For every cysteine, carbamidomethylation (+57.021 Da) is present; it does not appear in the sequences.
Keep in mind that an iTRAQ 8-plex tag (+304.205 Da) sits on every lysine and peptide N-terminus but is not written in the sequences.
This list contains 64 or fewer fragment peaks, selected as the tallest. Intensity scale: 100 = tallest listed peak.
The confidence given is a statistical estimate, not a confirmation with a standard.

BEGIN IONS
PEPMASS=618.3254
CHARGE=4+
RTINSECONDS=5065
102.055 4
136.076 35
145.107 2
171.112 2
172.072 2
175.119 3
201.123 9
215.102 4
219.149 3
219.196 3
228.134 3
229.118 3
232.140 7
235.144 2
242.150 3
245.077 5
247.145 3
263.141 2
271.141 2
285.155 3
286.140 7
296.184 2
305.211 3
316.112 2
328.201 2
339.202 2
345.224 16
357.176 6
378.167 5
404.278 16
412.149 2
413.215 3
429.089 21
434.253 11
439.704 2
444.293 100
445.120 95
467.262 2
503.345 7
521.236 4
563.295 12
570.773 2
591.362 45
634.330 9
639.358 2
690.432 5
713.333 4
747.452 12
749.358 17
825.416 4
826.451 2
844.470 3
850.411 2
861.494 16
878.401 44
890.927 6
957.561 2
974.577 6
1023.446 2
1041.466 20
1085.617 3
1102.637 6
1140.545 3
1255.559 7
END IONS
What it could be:
1. EEADEYVDIGALNGVFVLGR [0.99]
Modifications: only the fixed ones
Molecular formula: C103[13C]7H172N27[15N]O36
Precursor error: +1.2 ppm
Share of listed intensity explained: 71%
Bonds covered: 18 of 19
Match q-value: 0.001
Peaks accounted for:
m/z 175.119: y1
m/z 232.140: y2
m/z 345.224: y3
m/z 444.293: y4
m/z 591.362: y5
m/z 296.184: y5^2+
m/z 690.432: y6
m/z 747.452: y7
m/z 861.494: y8
m/z 974.577: y9
m/z 1102.637: y11
m/z 434.253: b1
m/z 563.295: b2
m/z 634.330: b3
m/z 749.358: b4
m/z 878.401: b5
m/z 1041.466: b6
m/z 1140.545: b7
m/z 1255.559: b8
m/z 328.201: y3-17
m/z 844.470: y8-17
m/z 1085.617: y11-17
m/z 1023.446: b6-18
m/z 850.411: a5
m/z 171.112: int. IG
m/z 172.072: int. NG
m/z 201.123: int. DI-28
m/z 215.102: int. VD
m/z 219.149: int. VF-28
m/z 228.134: int. LN
m/z 229.118: int. DI
m/z 235.144: int. YV-28
m/z 242.150: int. IGA
m/z 245.077: int. DE
m/z 247.145: int. VF
m/z 263.141: int. YV
m/z 271.141: int. NGV
m/z 285.155: int. LNG
m/z 286.140: int. DIG
m/z 316.112: int. EAD
m/z 357.176: int. DIGA
m/z 378.167: int. YVD
m/z 102.055: E immonium
m/z 136.076: Y immonium
m/z 305.211: whole tag

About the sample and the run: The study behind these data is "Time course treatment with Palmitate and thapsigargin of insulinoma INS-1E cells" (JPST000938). Sample organism: Rattus rattus. Recorded for this sample: material: INS-1E insulinoma cells; strain: INS-1E. The proteins had been digested by trypsin. Instrument and fragmentation method: LTQ Orbitrap Velos, HCD.